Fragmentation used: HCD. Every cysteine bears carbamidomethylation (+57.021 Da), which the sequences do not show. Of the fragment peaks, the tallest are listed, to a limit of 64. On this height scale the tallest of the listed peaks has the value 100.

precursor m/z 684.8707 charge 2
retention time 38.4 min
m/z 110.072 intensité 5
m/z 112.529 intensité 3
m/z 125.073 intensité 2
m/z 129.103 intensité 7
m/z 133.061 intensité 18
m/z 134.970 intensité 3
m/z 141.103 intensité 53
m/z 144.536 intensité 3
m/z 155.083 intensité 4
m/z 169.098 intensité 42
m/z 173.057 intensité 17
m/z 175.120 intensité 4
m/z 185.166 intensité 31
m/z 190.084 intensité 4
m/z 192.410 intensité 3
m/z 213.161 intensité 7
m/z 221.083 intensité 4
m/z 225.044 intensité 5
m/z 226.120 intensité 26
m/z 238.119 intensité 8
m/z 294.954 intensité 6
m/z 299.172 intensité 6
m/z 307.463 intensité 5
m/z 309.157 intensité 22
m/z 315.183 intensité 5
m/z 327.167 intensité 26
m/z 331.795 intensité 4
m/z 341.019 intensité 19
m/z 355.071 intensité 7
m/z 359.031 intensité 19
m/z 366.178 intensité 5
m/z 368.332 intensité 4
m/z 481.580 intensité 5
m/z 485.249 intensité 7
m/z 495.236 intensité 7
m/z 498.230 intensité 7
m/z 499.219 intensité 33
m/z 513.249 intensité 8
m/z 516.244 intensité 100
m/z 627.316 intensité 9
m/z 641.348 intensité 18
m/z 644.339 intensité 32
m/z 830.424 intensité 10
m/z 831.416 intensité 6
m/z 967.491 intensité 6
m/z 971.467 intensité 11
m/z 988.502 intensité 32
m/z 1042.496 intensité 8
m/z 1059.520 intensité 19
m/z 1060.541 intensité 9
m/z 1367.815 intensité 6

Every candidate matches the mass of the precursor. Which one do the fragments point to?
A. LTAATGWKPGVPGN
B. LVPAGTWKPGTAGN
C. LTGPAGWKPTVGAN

B fits best.

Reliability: 99%
Fragment assignments: 516.244 y(6) | 141.103 PA-CO internal | 169.098 PA internal | 499.219 y(6)-NH3 | 988.502 y(10) | 644.339 y(7) | 185.166 a(2) | 327.167 PAGT internal | 226.120 PAG internal | 1059.520 y(11) | 641.348 PAGTWK internal | 133.061 y(1) | 173.057 y(2)-NH3 | 971.467 y(10)-NH3 | 830.424 y(8) | 627.316 y(7)-NH3 | 513.249 PAGTW internal | 1042.496 y(11)-NH3 | 213.161 b(2) | 498.230 y(6)-H2O | 315.183 WK internal | 190.084 y(2) | 155.083 PG internal